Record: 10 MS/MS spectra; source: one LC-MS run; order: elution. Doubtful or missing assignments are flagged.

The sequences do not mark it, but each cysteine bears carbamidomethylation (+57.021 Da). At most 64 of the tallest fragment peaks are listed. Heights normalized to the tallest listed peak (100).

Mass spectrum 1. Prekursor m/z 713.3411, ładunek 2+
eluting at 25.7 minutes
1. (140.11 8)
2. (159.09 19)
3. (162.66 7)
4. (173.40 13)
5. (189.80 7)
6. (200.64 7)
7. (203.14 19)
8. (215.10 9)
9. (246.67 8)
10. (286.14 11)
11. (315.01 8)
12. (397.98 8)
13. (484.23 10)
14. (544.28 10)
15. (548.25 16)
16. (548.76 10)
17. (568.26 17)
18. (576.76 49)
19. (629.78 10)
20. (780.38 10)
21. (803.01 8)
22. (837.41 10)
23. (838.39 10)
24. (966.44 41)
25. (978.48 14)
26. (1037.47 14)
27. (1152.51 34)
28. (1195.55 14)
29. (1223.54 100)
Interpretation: WAAAHQ[Deamidated]TAQEGAIA [0.40] or WAAAHQTAQ[Deamidated]EGAIA [0.30]
Peak annotations under the best match: 1223.54 (b12), 576.76 (b11(2+)), 966.44 (b9), 1152.51 (b11), 159.09 (imm W), 203.14 (y2), 548.25 (b10(2+)), 1195.55 (a12), 838.39 (b8)

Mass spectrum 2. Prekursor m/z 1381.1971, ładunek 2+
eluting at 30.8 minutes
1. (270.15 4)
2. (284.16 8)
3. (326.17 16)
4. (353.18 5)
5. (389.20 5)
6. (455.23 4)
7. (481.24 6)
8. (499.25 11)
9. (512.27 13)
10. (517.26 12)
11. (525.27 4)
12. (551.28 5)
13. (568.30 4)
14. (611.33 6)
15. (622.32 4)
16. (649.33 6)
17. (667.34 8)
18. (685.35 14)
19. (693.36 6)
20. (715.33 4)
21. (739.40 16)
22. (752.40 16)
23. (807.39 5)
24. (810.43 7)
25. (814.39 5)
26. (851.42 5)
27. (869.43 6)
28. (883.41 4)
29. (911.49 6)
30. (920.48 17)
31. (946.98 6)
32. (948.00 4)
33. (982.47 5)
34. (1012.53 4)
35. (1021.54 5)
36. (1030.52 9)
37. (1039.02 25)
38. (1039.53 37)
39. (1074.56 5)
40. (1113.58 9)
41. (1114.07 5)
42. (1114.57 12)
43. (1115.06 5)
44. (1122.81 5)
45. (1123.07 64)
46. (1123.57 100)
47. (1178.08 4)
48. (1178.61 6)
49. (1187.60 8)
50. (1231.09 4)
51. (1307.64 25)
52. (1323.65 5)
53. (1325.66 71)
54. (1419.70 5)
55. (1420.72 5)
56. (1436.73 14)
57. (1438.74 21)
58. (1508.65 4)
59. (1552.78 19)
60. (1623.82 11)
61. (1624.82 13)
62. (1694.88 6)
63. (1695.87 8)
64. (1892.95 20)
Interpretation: unknown

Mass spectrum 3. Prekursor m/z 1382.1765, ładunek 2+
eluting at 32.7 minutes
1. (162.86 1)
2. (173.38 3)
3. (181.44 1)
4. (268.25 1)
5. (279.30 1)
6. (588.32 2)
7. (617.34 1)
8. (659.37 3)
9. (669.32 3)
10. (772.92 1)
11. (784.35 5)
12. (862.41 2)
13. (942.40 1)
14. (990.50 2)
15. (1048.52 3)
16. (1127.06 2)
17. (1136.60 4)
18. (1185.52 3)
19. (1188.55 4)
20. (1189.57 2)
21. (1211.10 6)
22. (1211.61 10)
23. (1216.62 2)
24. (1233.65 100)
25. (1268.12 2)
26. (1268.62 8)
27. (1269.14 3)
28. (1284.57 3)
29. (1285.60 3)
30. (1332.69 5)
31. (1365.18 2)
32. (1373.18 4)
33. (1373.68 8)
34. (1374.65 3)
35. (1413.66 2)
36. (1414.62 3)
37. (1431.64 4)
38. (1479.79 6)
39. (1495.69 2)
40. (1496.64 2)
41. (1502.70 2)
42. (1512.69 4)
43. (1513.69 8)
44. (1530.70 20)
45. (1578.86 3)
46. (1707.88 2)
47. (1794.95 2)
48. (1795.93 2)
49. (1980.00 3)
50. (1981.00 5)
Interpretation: VENPAGTN[Deamidated]GQSEVFVPPSGHVAGVWAR [0.98]
Modified residues: deamidation on N8 | Formula: C122H183N35O39 | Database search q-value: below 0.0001
Peak annotations: 1233.65 (y12), 1530.70 (b15), 1211.61 (y24(2+) M+1), 1513.69 (b15-NH3), 1373.68 (precursor-NH3(2+)), 1479.79 (y14), 1211.10 (y24(2+)), 1981.00 (y19 M+1), 784.35 (b8), 1332.69 (y13), 1512.69 (b15-H2O), 1431.64 (b14), 1136.60 (y11), 1373.18 (precursor-H2O(2+)), 1980.00 (y19), 1284.57 (b13), 669.32 (b7), 1185.52 (b12), 1414.62 (b14-NH3), 659.37 (y6), 1578.86 (y15), 990.50 (y19(2+)), 1268.12 (y25(2+)), 1216.62 (y12-NH3), 1794.95 (y17), 588.32 (y5), 1127.06 (y22(2+)), 1707.88 (y16)

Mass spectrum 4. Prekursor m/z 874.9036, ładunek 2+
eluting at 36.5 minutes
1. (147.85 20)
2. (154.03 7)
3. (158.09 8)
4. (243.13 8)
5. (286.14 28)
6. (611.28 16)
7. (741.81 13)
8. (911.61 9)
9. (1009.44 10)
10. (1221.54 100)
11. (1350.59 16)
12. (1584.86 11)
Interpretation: DGILEPDW[Oxidation]STLDESR [0.30] or DGILEP[Oxidation]DWSTLDESR [0.05]
Peak annotations under the best match: 1221.54 (y10), 286.14 (b3), 611.28 (y10(2+)), 1350.59 (y11), 243.13 (internal LE), 158.09 (y1-NH3)

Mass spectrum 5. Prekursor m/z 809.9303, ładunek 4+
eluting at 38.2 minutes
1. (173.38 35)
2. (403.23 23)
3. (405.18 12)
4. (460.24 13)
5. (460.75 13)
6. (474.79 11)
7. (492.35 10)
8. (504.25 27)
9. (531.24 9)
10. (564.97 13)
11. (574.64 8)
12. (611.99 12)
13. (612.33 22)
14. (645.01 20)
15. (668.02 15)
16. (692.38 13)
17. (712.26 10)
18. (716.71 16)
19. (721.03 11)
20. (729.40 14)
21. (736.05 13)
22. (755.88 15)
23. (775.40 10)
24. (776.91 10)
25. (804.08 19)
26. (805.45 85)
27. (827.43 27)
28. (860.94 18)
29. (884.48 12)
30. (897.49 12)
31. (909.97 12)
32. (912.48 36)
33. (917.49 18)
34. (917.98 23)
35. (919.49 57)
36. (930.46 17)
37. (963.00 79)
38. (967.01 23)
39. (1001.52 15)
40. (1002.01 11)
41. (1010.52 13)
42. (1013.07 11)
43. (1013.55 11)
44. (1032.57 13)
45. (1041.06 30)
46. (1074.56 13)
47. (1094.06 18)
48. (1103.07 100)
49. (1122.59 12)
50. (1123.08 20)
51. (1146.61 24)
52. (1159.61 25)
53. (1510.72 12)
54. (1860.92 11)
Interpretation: W[Oxidation]VDWHVVHQLGHPILVSAGGINPDIYAVK [0.20] or WVDW[Oxidation]HVVHQLGHPILVSAGGINPDIYAVK [0.10]
Peak annotations under the best match: 1103.07 (b20(2+)), 805.45 (y7), 919.49 (y8), 504.25 (b12(3+)), 1159.61 (b21(2+)), 1146.61 (y11), 403.23 (y7(2+)), 967.01 (b16(2+)), 612.33 (b15(3+) M+1), 645.01 (b16(3+)), 860.94 (b14(2+)), 917.49 (b15(2+)), 1094.06 (b20-H2O(2+)), 716.71 (b19(3+)), 1001.52 (b17-H2O(2+)), 755.88 (b12(2+)), 1032.57 (y9), 1074.56 (b19(2+)), 1010.52 (b17(2+)), 460.24 (y8(2+)), 1510.72 (b12), 611.99 (b15(3+)), 1002.01 (b17-NH3(2+))

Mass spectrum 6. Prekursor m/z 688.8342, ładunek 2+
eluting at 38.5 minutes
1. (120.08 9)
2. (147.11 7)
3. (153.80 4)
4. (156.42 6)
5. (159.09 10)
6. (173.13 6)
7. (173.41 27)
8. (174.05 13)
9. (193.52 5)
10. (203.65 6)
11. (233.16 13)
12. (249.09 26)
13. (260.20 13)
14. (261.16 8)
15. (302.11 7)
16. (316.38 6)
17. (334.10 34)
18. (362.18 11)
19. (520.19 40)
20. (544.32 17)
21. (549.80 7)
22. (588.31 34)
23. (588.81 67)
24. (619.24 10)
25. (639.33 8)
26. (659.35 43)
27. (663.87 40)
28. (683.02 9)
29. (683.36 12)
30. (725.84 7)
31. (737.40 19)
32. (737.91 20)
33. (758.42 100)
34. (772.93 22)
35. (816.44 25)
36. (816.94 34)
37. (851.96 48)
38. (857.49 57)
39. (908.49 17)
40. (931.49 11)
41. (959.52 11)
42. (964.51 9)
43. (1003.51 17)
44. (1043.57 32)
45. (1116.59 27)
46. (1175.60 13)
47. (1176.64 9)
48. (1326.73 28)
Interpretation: DW[Dioxidation]WVVDAQGLR [0.85]
Modified residues: dioxidation on W2 | Formula: C62H89N17O19 | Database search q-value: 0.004
Peak annotations: 758.42 (y7), 857.49 (y8), 659.35 (y6), 520.19 (b3), 334.10 (b2), 1043.57 (y9), 544.32 (y5), 159.09 (imm W)

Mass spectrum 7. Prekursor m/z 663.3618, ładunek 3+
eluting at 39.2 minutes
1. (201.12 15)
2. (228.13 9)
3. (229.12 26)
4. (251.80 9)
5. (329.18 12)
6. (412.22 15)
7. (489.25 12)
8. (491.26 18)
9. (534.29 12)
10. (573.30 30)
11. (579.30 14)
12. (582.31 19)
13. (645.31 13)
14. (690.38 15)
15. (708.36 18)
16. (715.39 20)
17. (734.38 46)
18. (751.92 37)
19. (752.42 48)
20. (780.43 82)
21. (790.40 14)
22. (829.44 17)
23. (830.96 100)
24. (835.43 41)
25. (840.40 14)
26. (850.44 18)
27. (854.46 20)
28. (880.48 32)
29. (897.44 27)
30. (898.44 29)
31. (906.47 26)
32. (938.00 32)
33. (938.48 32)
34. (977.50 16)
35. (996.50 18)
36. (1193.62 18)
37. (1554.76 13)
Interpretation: LDVTGPLVNHLNPLQW[Oxidation]R [0.60] or LDVTGPLVNHLNP[Oxidation]LQWR [0.10]
Peak annotations under the best match: 830.96 (y14(2+)), 780.43 (y13(2+)), 752.42 (y12(2+) M+1), 751.92 (y12(2+)), 938.00 (y16(2+)), 880.48 (y15(2+)), 229.12 (b2), 715.39 (y5), 1193.62 (y9), 829.44 (y6), 201.12 (a2)

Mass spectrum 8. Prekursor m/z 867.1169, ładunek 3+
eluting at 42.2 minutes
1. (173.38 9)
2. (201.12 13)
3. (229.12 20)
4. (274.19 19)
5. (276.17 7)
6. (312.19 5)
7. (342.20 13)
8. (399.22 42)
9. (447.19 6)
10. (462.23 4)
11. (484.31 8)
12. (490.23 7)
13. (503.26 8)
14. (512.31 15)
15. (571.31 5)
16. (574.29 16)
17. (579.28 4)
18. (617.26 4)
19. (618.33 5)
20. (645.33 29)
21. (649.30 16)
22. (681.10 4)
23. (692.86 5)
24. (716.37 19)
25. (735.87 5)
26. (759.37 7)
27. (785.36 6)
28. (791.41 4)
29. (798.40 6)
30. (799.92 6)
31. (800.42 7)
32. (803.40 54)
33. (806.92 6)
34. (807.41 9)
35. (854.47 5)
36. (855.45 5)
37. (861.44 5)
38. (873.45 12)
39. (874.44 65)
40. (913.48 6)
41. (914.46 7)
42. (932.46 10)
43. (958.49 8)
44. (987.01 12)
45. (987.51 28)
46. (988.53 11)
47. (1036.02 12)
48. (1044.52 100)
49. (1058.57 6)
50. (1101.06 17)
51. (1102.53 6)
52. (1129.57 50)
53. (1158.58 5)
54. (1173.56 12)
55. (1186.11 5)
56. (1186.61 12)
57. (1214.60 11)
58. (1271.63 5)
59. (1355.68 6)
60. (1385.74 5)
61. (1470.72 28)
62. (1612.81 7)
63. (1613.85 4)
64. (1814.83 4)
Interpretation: DLLGIN[Deamidated]GGIFKPQ[Deamidated]GEAIASAAANDVR [0.99]
Modified residues: deamidation on N6 and deamidation on Q13 | Formula: C113H183N31O39 | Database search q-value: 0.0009
Peak annotations: 1044.52 (y21(2+)), 874.44 (y9), 803.40 (y8), 1129.57 (y23(2+)), 399.22 (b4), 645.33 (y6), 987.51 (y10), 1470.72 (y15), 229.12 (b2), 716.37 (y7), 274.19 (y2), 1101.06 (y22(2+)), 574.29 (y5), 512.31 (b5), 201.12 (a2), 342.20 (b3), 1186.61 (y24(2+) M+1), 987.01 (y20(2+)), 1036.02 (y21-NH3(2+)), 873.45 (y17(2+)), 484.31 (a5), 958.49 (y19(2+)), 503.26 (y4), 1612.81 (b16), 800.42 (y16(2+) M+1), 276.17 (internal FK), 799.92 (y16(2+)), 1058.57 (y11), 806.92 (b16(2+)), 798.40 (b16-NH3(2+)), 735.87 (y15(2+)), 854.47 (b9), 861.44 (precursor-NH3(3+)), 1186.11 (y24(2+))

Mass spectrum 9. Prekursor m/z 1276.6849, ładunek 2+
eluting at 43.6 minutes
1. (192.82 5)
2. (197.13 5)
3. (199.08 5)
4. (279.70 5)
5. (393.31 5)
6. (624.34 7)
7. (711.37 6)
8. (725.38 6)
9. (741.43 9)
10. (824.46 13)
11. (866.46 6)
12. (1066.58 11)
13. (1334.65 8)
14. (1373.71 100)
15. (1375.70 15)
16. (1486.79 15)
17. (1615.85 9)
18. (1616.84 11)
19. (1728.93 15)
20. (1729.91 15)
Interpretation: ISPQVAEVLEIPVGSYEPN[Deamidated]QLIR [0.45] or ISPQVAEVLEIPVGSYEPNQ[Deamidated]LIR [0.40]
Peak annotations under the best match: 1373.71 (y12), 1728.93 (y15), 1486.79 (y13), 824.46 (b8), 1616.84 (y14 M+1), 1066.58 (b10), 1615.85 (y14), 741.43 (y6), 624.34 (internal PQVAEV), 725.38 (b7), 197.13 (internal PV)

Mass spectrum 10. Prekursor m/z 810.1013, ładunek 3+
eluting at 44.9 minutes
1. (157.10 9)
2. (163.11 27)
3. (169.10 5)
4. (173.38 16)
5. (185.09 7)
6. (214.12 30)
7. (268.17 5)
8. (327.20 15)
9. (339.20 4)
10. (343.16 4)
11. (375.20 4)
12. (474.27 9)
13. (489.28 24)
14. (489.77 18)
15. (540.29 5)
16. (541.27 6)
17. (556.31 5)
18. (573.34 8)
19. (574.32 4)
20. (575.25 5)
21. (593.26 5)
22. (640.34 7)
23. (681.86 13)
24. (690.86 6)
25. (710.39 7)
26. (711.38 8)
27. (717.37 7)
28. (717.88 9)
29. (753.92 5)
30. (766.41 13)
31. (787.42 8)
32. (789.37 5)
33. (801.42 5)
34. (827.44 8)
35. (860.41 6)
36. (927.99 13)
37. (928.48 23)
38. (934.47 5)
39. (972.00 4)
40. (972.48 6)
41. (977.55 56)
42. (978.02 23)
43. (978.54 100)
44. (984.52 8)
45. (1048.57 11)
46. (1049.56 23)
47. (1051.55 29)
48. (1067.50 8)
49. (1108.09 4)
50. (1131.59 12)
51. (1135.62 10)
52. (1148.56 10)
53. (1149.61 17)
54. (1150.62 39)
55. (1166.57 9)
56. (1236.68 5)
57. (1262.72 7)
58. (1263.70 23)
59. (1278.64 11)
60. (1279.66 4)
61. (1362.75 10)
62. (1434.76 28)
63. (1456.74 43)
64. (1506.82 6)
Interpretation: VNIFVSDFGSVLTAPAVAVGQ[Deamidated]AHK [0.90]
Modified residues: deamidation on Q21 | Formula: C111H174N28O33 | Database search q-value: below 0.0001
Peak annotations: 978.54 (y10), 1150.62 (y12), 214.12 (b2), 1051.55 (y21(2+)), 928.48 (y19(2+)), 978.02 (y20(2+)), 1263.70 (y13), 489.77 (y10(2+)), 327.20 (b3), 1148.56 (b11-NH3), 474.27 (b4), 157.10 (internal VG), 711.38 (y7), 573.34 (b5), 827.44 (y17(2+)), 640.34 (y6), 1506.82 (y16), 541.27 (y5), 753.92 (y16(2+)), 556.31 (b5-NH3), 268.17 (internal PAV), 169.10 (internal AP), 375.20 (internal NIF), 1108.09 (y22(2+)), 339.20 (internal APAV)

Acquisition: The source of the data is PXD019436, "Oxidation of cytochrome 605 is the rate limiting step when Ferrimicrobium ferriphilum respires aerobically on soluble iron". The sample comes from Ferrimicrobium acidiphilum DSM 19497. The study asks which respiratory proteins let the acidophilic actinobacterium Ferrimicrobium acidiphilum oxidise extracellular ferrous iron, combining in situ absorbance kinetics on intact cells with genomic and proteomic analysis. For the proteome, a single cell pellet was digested and fractionated offline into 12 fractions, each analysed by LC-MS/MS. Conditions of this sample: strain: DSM 19497; material: cells. The proteins had been digested by trypsin. MS2 spectra: HCD, acquired on Orbitrap Fusion.